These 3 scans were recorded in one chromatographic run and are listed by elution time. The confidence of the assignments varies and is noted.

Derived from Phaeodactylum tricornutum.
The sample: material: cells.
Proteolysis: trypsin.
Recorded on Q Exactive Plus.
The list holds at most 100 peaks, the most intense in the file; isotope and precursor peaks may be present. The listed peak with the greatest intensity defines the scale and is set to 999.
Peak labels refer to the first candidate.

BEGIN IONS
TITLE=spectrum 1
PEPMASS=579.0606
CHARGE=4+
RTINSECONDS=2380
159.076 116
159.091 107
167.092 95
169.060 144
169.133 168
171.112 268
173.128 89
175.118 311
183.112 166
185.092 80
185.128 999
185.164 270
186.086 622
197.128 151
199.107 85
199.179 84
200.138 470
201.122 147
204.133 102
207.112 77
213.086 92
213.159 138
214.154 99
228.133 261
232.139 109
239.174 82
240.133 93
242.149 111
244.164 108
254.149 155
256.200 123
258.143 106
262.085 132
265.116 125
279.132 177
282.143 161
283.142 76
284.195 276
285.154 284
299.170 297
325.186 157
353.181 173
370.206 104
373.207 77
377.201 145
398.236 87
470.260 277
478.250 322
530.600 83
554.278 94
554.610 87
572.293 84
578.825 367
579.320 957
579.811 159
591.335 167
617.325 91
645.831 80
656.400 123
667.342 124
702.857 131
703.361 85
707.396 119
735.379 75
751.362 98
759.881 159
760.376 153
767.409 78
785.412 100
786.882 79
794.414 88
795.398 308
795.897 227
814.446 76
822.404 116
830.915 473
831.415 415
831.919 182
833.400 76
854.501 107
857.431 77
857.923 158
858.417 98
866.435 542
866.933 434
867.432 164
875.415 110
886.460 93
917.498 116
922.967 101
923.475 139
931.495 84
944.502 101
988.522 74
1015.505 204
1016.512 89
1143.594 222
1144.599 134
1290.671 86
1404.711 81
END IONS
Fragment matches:
y3 +TEK	377.201
y4 +T	478.250
y5 +L	591.335
y6 +H[Carbamidomethyl]	785.412
y7 +T	886.460
y8 +E	1015.505
y9 +K	1143.594
y10 +F	1290.671
y10²⁺	645.831
y11 +N	1404.711
y11²⁺	702.857
y12²⁺ +N	759.881
y13²⁺ +A	795.398
y13³⁺	530.600
y14²⁺ +A	830.915
y14³⁺	554.278
y15²⁺ +A	866.435
y16²⁺ +L	922.967
b2 +AL	185.128
b3 +V	284.195
y2-H2O	258.143
y6-H2O	767.409
y12-NH3²⁺	751.362
y13-NH3²⁺	786.882
y14-NH3²⁺	822.404
y15-H2O²⁺	857.431
y15-NH3²⁺	857.923
a3	256.200
internal-VAN	285.154
internal-ANL	299.170
internal-ANLA	370.206
internal-LVAN	398.236
y14³⁺ iso1	554.610
y11²⁺ iso1	703.361
y12²⁺ iso1	760.376
y13²⁺ iso1	795.897
y14²⁺ iso1	831.415
y14²⁺ iso2	831.919
y15-NH3²⁺ iso1	858.417
y15²⁺ iso1	866.933
y15²⁺ iso2	867.432
y16²⁺ iso1	923.475
y8 iso1	1016.512
y9 iso1	1144.599
Best hit: ALVANLAAANNFKETH[Carbamidomethyl]LTTEK - 90%

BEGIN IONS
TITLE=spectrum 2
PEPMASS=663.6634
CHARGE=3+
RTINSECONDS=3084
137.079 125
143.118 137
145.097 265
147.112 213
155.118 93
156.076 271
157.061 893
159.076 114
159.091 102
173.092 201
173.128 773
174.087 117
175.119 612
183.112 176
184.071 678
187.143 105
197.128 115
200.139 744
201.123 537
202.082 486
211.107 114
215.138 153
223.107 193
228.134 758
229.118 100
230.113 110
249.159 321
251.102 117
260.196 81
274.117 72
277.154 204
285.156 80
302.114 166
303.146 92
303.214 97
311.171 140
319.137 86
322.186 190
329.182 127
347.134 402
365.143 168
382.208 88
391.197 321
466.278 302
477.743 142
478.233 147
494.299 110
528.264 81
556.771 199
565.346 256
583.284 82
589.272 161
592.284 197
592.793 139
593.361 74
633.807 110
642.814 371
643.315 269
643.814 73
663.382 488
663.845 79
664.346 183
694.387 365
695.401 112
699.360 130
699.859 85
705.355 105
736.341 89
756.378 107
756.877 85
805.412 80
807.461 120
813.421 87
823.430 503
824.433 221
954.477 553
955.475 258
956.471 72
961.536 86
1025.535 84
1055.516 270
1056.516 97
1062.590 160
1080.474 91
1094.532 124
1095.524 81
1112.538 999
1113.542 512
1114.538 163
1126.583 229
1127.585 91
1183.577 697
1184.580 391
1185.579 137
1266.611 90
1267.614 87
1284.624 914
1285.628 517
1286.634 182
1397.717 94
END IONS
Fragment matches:
y1 +R	175.119
y2 +K	303.214
y3 +Y	466.278
y4 +V	565.346
y5 +E	694.387
y6 +E	823.430
y7 +M	954.477
y7²⁺	477.743
y8 +T	1055.516
y8²⁺	528.264
y9 +G	1112.538
y9²⁺	556.771
y10 +A	1183.577
y11 +T	1284.624
y11²⁺	642.814
y12 +I	1397.717
y12²⁺	699.360
y13²⁺ +N	756.378
b2 +[Carbamidomethyl]-GS	202.082
b3 +Y	365.143
b4 +L	478.233
b6 +NI	705.355
y6-H2O	805.412
y9-H2O	1094.532
y10-H2O²⁺	583.284
y11-H2O	1266.611
y11-H2O²⁺	633.807
b2-H2O	184.071
b3-H2O	347.134
a2	174.087
internal-TA-CO	145.097
internal-GT	159.076
internal-TA	173.092
internal-IT-CO	187.143
internal-IT-H2O	197.128
internal-LN-CO	200.139
internal-EV-CO	201.123
internal-EV-H2O	211.107
internal-IT	215.138
internal-SY-CO	223.107
internal-LN	228.134
internal-EV	229.118
internal-TAG	230.113
internal-YL-CO	249.159
internal-SY	251.102
internal-YL	277.154
internal-NIT-H2O	311.171
internal-NIT	329.182
internal-YLN	391.197
y11²⁺ iso1	643.315
y11²⁺ iso2	643.814
y12²⁺ iso1	699.859
y13²⁺ iso1	756.877
y6 iso1	824.433
y7 iso1	955.475
y7 iso2	956.471
y8 iso1	1056.516
y9 iso1	1113.542
y9 iso2	1114.538
y10 iso1	1184.580
y10 iso2	1185.579
y11-H2O iso1	1267.614
y11 iso1	1285.628
y11 iso2	1286.634
Best hit: [Carbamidomethyl]-GSYLNITAGTMEEVYKR - 70%

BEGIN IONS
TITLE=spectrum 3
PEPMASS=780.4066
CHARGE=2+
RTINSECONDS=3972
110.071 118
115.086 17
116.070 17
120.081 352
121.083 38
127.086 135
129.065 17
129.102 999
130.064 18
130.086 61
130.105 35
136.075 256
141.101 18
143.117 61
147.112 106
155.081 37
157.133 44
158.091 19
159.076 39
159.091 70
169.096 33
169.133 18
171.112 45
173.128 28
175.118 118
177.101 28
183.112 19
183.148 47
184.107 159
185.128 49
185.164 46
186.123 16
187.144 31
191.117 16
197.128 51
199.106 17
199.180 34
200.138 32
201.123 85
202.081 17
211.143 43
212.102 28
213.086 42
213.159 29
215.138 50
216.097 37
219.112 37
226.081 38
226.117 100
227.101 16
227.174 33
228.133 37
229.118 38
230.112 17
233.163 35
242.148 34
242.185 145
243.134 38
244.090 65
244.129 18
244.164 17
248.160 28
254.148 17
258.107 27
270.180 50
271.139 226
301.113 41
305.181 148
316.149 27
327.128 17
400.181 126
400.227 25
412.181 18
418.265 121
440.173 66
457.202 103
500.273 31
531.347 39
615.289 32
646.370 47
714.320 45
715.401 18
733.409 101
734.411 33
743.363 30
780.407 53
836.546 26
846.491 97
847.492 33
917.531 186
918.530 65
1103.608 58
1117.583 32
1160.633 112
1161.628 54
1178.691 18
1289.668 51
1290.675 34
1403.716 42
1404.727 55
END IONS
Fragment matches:
y1 +K	147.112
y2 +T	248.160
y3 +G	305.181
y4 +I	418.265
y5 +I	531.347
y6 +D	646.370
y7 +S	733.409
y8 +L	846.491
y9 +A	917.531
y10 +W	1103.608
y11 +G	1160.633
y12 +E	1289.668
y13 +N	1403.716
b2 +[Carbamidomethyl]-VN	271.139
b3 +E	400.181
b4 +G	457.202
b6 +WA	714.320
y1-NH3	130.086
y7-H2O	715.401
b4-NH3	440.173
a1	129.102
parent²⁺	780.407
internal-IG-CO	143.117
internal-AL-CO	157.133
internal-GT	159.076
internal-IG	171.112
internal-LS-CO	173.128
internal-LS-H2O	183.112
internal-AL	185.128
internal-II-CO	199.180
internal-LS	201.123
internal-NE-CO	216.097
internal-NE-H2O	226.081
internal-II	227.174
internal-DI	229.118
internal-NE	244.090
internal-NEG	301.113
internal-LSD	316.149
imm W	159.091
a1 iso1	130.105
y7 iso1	734.411
y8 iso1	847.492
y9 iso1	918.530
y11 iso1	1161.628
y12 iso1	1290.675
y13 iso1	1404.727
Best hit: [Carbamidomethyl]-VNEGWALSDIIGTK - 90%